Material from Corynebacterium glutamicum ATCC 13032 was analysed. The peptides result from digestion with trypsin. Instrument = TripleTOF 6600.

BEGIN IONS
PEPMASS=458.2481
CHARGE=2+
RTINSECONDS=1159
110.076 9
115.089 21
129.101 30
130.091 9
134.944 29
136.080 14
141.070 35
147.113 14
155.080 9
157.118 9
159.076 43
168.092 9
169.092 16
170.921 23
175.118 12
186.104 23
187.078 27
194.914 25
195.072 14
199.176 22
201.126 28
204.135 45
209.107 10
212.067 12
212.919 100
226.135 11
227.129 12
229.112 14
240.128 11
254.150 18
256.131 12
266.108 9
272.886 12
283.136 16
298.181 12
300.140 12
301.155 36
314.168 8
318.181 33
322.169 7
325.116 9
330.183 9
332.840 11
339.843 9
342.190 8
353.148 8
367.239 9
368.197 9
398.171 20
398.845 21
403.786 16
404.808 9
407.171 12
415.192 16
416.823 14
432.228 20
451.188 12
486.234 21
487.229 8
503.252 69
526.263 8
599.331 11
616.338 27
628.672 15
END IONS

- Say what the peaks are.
  y1-H2O 129.101 | y1 147.113 | a2 159.076 | y2 204.135 | y3-NH3 301.155 | y3 318.181 | y4-NH3 415.192 | y4 432.228 | y5-NH3 486.234 | y5 503.252 | y6 616.338

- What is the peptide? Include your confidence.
  1) ADLLANNGK | 99%